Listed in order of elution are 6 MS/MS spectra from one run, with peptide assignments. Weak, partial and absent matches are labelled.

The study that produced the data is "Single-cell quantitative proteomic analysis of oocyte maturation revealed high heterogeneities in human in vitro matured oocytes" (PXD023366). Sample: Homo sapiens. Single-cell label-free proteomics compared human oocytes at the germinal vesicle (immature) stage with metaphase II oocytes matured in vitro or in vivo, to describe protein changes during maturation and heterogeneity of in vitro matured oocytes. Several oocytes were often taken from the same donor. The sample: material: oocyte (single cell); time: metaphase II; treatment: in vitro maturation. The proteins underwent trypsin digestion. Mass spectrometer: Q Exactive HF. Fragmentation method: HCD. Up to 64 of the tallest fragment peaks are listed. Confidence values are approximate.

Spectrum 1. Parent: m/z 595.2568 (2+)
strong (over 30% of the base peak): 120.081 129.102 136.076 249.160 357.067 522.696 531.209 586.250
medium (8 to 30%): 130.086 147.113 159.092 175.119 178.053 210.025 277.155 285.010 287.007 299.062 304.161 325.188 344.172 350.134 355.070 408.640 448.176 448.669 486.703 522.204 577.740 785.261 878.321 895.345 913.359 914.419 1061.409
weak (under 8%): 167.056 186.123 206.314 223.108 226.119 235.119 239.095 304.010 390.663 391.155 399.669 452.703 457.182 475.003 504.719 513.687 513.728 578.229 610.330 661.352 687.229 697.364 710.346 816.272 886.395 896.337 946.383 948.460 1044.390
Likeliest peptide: YIDQEELNK with a calcium ion in place of two protons (+37.947 Da); the site is not settled
P(correct): 0.90
Identified fragments: 136.076 imm Y, 586.250 prec-H2O++, 249.160 a(2), 129.102 y(1)-H2O, 147.113 y(1), 130.086 y(1)-NH3, 913.359 y(7), 448.176 y(7)-H2O++, 895.345 y(7)-H2O, 448.669 y(7)-NH3++, 277.155 b(2), 390.663 y(6)-H2O++, 391.155 y(6)-NH3++, 896.337 y(7)-NH3, 399.669 y(6)++, 816.272 b(6), 457.182 y(7)++, 687.229 b(5), 513.728 y(8)++, 504.719 y(8)-H2O++

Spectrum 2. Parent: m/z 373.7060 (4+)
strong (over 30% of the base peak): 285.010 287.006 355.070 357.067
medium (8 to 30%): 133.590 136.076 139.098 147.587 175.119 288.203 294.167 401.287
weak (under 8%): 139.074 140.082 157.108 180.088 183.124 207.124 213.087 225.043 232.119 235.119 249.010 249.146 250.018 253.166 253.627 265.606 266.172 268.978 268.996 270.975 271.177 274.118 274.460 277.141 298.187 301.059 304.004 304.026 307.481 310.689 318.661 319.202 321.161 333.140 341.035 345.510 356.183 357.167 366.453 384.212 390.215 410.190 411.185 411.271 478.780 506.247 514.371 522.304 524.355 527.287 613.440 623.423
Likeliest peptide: RHPDYSVVLLLR + an aluminium ion in place of three protons (+23.958 Da) (site open)
P(correct): 0.90
Source protein: Albumin (ALB, P02768)
Identified fragments: 294.167 b(2), 147.587 b(2)++, 288.203 y(2), 401.287 y(3), 175.119 y(1), 136.076 imm Y, 514.371 y(4), 277.141 b(2)-NH3, 266.172 a(2), 139.074 b(2)-NH3++, 157.108 y(1)-H2O, 265.606 b(4)++, 271.177 y(2)-NH3, 613.440 y(5)

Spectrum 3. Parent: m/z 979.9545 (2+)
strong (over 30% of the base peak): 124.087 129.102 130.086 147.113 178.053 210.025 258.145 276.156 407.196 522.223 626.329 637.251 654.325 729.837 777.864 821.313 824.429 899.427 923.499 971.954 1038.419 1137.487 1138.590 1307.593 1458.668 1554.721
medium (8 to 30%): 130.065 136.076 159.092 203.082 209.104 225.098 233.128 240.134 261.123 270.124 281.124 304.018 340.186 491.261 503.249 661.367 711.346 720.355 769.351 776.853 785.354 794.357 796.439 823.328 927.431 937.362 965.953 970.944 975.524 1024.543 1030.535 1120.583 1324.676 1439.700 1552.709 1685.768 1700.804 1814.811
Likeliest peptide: YPIEHGIITNWDDM[Oxidation]E[Dehydrated]K
P(correct): 0.40
Identified fragments: 147.113 y(1), 654.325 b(11)-NH3++, 923.499 b(8), 258.145 y(2), 1138.590 b(10), 777.864 b(13)++, 129.102 y(1)-H2O, 1554.721 b(13), 821.313 y(6), 130.086 y(1)-NH3, 159.092 imm W, 711.346 b(12)-H2O++, 970.944 prec-H2O++, 1439.700 b(12), 261.123 b(2), 136.076 imm Y, 503.249 b(4), 1024.543 b(9), 240.134 y(2)-H2O, 233.128 a(2), 769.351 b(13)-NH3++, 1324.676 b(11), 340.186 int. PIE, 1120.583 b(10)-H2O, 720.355 b(12)++

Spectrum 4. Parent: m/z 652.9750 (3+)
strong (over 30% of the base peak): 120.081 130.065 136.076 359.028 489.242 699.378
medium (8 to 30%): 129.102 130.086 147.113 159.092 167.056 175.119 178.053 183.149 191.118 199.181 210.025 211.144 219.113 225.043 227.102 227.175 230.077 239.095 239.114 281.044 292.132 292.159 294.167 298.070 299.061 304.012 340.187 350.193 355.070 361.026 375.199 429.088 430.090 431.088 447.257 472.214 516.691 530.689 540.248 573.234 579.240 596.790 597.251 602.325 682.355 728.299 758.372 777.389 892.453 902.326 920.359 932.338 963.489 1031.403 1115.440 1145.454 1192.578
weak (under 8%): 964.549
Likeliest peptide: AFLASPEYVNLPINGNGK and an iron(III) ion in place of three protons (+52.911 Da), position not fixed by the fragments
P(correct): 0.90
Source protein: Glutathione S-transferase P (GSTP1, P09211)
Identified fragments: 699.378 y(7), 120.081 imm F, 136.076 imm Y, 489.242 y(5), 350.193 y(7)++, 932.338 b(8), 129.102 y(1)-H2O, 147.113 y(1), 602.325 y(6), 130.086 y(1)-NH3, 682.355 y(7)-NH3, 375.199 y(4), 472.214 y(5)-NH3, 1145.454 b(10), 191.118 a(2), 1031.403 b(9), 219.113 b(2)

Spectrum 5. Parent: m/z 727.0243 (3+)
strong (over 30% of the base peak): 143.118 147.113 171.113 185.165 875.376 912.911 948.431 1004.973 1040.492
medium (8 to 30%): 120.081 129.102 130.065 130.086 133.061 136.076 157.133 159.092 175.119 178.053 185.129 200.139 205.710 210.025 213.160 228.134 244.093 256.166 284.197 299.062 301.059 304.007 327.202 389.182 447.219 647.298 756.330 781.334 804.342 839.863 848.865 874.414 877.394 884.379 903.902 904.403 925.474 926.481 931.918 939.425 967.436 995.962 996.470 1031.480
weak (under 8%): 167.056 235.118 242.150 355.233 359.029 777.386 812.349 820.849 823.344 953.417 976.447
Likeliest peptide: VAIAALEVLEEENLAENADK with a potassium ion in place of a proton (+37.956 Da) (unlocalised)
P(correct): 0.90
Source protein: Ornithine aminotransferase, mitochondrial (OAT, P04181)
Identified fragments: 948.431 y(17)++, 171.113 b(2), 143.118 a(2), 1004.973 y(18)++, 185.165 int. VL-CO, 1040.492 y(19)++, 912.911 y(16)++, 147.113 y(1), 157.133 int. AI-CO, 939.425 y(17)-H2O++, 213.160 int. VL, 284.197 b(3), 185.129 int. AI, 129.102 y(1)-H2O, 256.166 int. AIA, 996.470 y(18)-NH3++, 877.394 y(15)++, 904.403 y(16)-NH3++, 903.902 y(16)-H2O++, 130.086 y(1)-NH3, 327.202 int. AIAA, 1031.480 y(19)-H2O++, 874.414 y(8), 244.093 int. EN, 647.298 y(6), 995.962 y(18)-H2O++, 756.330 y(13)++, 447.219 y(4), 200.139 int. NL-CO, 228.134 int. NL, 355.233 b(4), 820.849 y(14)++, 812.349 y(14)-NH3++

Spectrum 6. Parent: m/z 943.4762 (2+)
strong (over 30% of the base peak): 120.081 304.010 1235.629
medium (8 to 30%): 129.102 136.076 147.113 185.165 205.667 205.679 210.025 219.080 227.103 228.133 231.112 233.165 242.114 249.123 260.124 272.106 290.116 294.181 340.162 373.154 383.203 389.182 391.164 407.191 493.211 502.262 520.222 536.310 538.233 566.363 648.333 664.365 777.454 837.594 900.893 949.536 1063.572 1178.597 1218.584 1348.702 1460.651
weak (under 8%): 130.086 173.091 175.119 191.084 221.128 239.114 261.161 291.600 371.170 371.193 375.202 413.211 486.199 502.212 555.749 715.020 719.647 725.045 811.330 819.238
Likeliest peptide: MSATFIGN[Deamidated]NTAIQELFK
P(correct): 0.70
Lower-ranked matches: MSATFIGNN[Deamidated]TAIQELFK, probability 0.30
Source protein: Tubulin beta-8 chain (TUBB8, Q3ZCM7)
Identified fragments (best match): 1235.629 y(11), 120.081 imm F, 1348.702 y(12), 249.123 int. TF, 391.164 b(4), 664.365 y(5), 129.102 y(1)-H2O, 373.154 b(4)-H2O, 1178.597 y(10), 147.113 y(1), 272.106 b(3)-H2O, 290.116 b(3), 520.222 b(5)-H2O, 949.536 y(8), 538.233 b(5), 1063.572 y(9), 407.191 int. SATF, 219.080 b(2), 294.181 y(2), 233.165 int. FI-CO, 777.454 y(6), 242.114 int. SAT-H2O, 260.124 int. SAT, 231.112 int. TF-H2O, 536.310 y(4), 261.161 int. FI, 191.084 a(2), 221.128 int. TF-CO, 130.086 y(1)-NH3, 371.193 int. IQE, 173.091 int. AT